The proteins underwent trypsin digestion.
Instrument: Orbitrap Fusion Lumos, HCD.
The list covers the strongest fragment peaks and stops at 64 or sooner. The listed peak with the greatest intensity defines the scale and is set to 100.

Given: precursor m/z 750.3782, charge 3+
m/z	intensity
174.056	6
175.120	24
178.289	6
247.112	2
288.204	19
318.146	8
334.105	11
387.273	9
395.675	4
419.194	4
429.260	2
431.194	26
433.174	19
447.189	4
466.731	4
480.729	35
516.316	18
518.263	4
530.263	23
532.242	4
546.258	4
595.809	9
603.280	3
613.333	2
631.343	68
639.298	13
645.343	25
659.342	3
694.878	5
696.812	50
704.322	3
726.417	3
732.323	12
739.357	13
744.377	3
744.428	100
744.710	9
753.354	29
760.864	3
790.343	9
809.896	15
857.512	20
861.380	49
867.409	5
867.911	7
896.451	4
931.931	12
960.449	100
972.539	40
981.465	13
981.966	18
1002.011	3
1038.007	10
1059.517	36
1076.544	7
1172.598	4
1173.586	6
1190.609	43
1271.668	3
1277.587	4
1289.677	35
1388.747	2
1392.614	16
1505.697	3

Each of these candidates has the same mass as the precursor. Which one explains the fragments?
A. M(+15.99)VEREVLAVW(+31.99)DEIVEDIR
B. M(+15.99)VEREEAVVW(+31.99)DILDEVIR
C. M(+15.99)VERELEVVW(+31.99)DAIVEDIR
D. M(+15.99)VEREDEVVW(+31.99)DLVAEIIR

(B)

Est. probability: 90%
What each peak is: 175.120 is y1+, 288.204 is y2+, 387.273 is y3+, 516.316 is y4+, 631.343 is y5+, 744.428 is y6+, 857.512 is y7+, 429.260 is y7++, 972.539 is y8+, 1190.609 is y9+, 595.809 is y9++, 1289.677 is y10+, 645.343 is y10++, 1388.747 is y11+, 694.878 is y11++, 1002.011 is y16++, 247.112 is b2+, 790.343 is b6+, 395.675 is b6++, 861.380 is b7+, 431.194 is b7++, 960.449 is b8+, 480.729 is b8++, 1059.517 is b9+, 530.263 is b9++, 1277.587 is b10+, 639.298 is b10++, 1392.614 is b11+, 696.812 is b11++, 1505.697 is b12+, 753.354 is b12++, 809.896 is b13++, 867.409 is b14++, 931.931 is b15++, 981.465 is b16++, 1038.007 is b17++, 613.333 is y5-H2O+, 726.417 is y6-H2O+, 1172.598 is y9-H2O+, 1173.586 is y9-NH3+, 1271.668 is y10-H2O+, 896.451 is b8-CH4SO+, 744.377 is prec-H2O+++, 744.710 is prec-NH3+++, 318.146 is internal VW(+31.99), 334.105 is internal W(+31.99)D, 433.174 is internal VW(+31.99)D, 447.189 is internal W(+31.99)DI, 532.242 is internal VVW(+31.99)D, 546.258 is internal VW(+31.99)DI, 867.911 is b14++ M+1, 981.966 is b16++ M+1